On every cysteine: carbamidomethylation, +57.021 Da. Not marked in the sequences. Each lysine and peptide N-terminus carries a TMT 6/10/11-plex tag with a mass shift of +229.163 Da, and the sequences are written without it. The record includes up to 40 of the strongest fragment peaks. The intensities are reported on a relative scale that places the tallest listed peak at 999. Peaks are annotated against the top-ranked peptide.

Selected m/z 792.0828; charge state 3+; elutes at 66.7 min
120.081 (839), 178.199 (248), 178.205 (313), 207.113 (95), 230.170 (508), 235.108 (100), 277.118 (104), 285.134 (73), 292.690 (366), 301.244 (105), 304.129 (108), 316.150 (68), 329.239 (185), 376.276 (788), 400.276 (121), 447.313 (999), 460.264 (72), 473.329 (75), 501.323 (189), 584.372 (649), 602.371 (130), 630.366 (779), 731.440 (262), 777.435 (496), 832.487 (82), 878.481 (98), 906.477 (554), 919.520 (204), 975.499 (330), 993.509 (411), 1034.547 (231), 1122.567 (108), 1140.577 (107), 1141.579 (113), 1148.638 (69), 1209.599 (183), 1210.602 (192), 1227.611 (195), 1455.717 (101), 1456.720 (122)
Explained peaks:
120.081,imm F
207.113,int SF-CO
230.170,tag ion
235.108,int SF
277.118,int EF
285.134,int FH
292.690,y3++
301.244,a1+
316.150,int SLD
329.239,b1+
376.276,y1+
400.276,b2+
447.313,y2+
460.264,y6++
473.329,a3+
501.323,b3+
584.372,y3+
602.371,a4+
630.366,b4+
731.440,y4+
777.435,b5+
832.487,y5+
878.481,a6+
906.477,b6+
919.520,y6+
975.499,b7-H2O+
993.509,b7+
1034.547,y7+
1122.567,b8-H2O+
1140.577,b8+
1141.579,b8+ isotope
1209.599,b9-H2O+
1210.602,b9-H2O+ isotope
1227.611,b9+
1455.717,b11+
1456.720,b11+ isotope
Candidate sequences:
1. VATEFESFSLDSTFHAK | very high, 99%
Elemental formula: C103[13C]8H166N22[15N]2O33; Calculated mass: 2373.2258 Da; Error: +0.3 ppm; Cleavages seen: 16 of 16; Species: Mus musculus; Order taken from the database: none

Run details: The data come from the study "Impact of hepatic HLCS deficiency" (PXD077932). Source organism: Mus musculus. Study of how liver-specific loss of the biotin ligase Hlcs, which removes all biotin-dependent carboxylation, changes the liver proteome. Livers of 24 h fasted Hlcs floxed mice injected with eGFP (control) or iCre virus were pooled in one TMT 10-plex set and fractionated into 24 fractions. Conditions of this sample: run type: fraction series; material: liver; genotype: Hlcs floxed; time: 24 h fasted; tmt mix: eGFP-injected control and iCre-injected Hlcs liver knockout; fraction: 5. Protease: trypsin. Spectra were acquired by HCD fragmentation; the instrument was Orbitrap Fusion Lumos.